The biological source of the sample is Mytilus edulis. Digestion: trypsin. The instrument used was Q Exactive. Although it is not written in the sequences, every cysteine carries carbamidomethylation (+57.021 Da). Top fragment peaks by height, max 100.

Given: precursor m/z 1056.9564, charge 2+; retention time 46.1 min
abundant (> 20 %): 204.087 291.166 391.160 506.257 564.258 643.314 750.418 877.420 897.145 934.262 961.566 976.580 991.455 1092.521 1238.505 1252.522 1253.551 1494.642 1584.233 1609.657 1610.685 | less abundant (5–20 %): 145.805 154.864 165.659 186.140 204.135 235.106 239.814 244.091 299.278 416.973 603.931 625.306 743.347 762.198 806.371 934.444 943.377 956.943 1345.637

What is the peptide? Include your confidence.
#1 FDQIDNQCTNAYHSQSGK - 99%

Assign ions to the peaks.
204.14  y2
235.11  a2
244.09  internal DQ
291.17  y3
391.16  b3
506.26  y5
625.31  y6-H2O
643.31  y6
806.37  y7
877.42  y8
991.46  y9
1092.52  y10
1252.52  y11
1494.64  y13
1609.66  y14

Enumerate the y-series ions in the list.
y2, y3, y5, y6, y7, y8, y9, y10, y11, y13 and y14.